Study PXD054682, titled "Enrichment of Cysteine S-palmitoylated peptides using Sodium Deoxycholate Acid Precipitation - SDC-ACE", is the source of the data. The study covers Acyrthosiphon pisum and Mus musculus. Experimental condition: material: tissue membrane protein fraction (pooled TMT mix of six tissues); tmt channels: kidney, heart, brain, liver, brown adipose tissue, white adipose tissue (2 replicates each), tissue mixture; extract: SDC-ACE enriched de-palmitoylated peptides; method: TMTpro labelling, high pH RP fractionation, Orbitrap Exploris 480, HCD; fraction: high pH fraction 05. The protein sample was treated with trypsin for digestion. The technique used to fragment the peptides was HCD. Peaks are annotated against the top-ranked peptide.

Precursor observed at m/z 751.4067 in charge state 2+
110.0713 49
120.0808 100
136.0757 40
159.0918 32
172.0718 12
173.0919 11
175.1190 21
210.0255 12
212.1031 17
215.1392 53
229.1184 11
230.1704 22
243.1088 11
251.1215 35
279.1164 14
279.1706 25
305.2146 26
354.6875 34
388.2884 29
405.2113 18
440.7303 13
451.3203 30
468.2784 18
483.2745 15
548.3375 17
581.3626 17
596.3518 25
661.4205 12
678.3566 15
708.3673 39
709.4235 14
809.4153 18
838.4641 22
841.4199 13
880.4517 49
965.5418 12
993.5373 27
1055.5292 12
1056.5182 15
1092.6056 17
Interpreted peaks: 120.0808 (Imm-F), 173.0919 (b2), 279.1706 (y2), 305.2146 (whole tag), 440.7303 (b5++), 661.4205 (internal K(tmtpro)DL), 708.3673 (internal C(cam)K(tmtpro)D), 809.4153 (internal TC(cam)K(tmtpro)D), 880.4517 (b5), 965.5418 (a6), 993.5373 (b6), 1092.6056 (b7)
Proposed peptide: ATC(cam)K(tmtpro)DLVMFI (high, 99%)
PTMs: carbamidomethylation on C3 and a TMTpro tag on K4
Elemental formula: C61[13C]7H113N13[15N]2O18S2
Theoretical neutral mass: 1500.8005 Da
Error: -1.1 ppm
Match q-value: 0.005
Source protein: Adenylate kinase 2, mitochondrial (Ak2, Q9WTP6)
Position in protein: 230-239
Taxon: Mus musculus
Measured neutral mass: 1500.799 Da